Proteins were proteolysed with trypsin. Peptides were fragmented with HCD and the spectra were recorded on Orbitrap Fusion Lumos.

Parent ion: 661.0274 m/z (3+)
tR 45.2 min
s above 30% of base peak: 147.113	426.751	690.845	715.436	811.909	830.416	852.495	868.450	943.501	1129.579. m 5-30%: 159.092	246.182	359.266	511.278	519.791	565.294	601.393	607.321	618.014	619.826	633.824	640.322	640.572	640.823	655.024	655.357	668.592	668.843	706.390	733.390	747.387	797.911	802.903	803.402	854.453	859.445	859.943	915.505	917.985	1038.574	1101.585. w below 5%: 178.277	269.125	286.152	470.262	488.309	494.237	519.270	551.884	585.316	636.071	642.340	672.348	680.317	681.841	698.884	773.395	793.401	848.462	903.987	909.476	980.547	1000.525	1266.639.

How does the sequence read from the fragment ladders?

Precursor neutral mass is 1980.060 Da (m/z 661.0274, charge state 3+).

Here is the y series, read from the C-terminus and starting from water plus a proton (19.018):
y1 147.113: +128.095 = K
y2 246.182: +99.069 = V
y3 359.266: +113.084 = L/I
y4 488.309: +129.043 = E
y5 601.393: +113.084 = L/I
y6 715.436: +114.043 = N
y7 852.495: +137.059 = H
y8 1038.574: +186.079 = W
Step from the last y ion to MH+: 942.49 = a stretch of undetermined residues

We read the b series from the N-terminus, starting from a proton (1.007):
b2 286.152: +285.145 = a gap that fits E + R, or V + W (order open)
b4 585.316: +299.164 = a gap that fits L/I + W (order open)
b5 672.348: +87.032 = S
b6 773.395: +101.047 = T
b7 830.416: +57.021 = G
b8 943.501: +113.085 = L/I
b9 1129.579: +186.078 = W
b10 1266.639: +137.060 = H

Result: <gap 285.145><gap 299.164>STGLWHNLELVK, incomplete where a mass is shown. L = Leu or Ile.

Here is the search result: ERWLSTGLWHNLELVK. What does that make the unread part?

285.145: ER, 285.144 by calculation
299.164: WL, 299.163 by calculation
Total: 1980.058 Da calculated, 1980.060 Da from the precursor.

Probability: 98%
Matched peaks: 147.113 -> y1, 246.182 -> y2, 359.266 -> y3, 488.309 -> y4, 601.393 -> y5, 715.436 -> y6, 852.495 -> y7, 426.751 -> y7 2+, 1038.574 -> y8, 519.791 -> y8 2+, 698.884 -> y12 2+, 848.462 -> y14 2+, 618.014 -> y15 3+, 286.152 -> b2, 585.316 -> b4, 672.348 -> b5, 773.395 -> b6, 830.416 -> b7, 943.501 -> b8, 1129.579 -> b9, 565.294 -> b9 2+, 1266.639 -> b10, 633.824 -> b10 2+, 690.845 -> b11 2+, 747.387 -> b12 2+, 811.909 -> b13 2+, 868.450 -> b14 2+, 917.985 -> b15 2+, 511.278 -> y8-NH3 2+, 269.125 -> b2-NH3, 681.841 -> b11-H2O 2+, 802.903 -> b13-H2O 2+, 803.402 -> b13-NH3 2+, 859.445 -> b14-H2O 2+, 859.943 -> b14-NH3 2+, 909.476 -> b15-NH3 2+, 915.505 -> a8, 1101.585 -> a9, 655.024 -> parent-H2O 3+, 470.262 -> internal-NLEL, 494.237 -> internal-HNLE, 159.092 -> W immonium, 655.357 -> parent-H2O 3+ M+1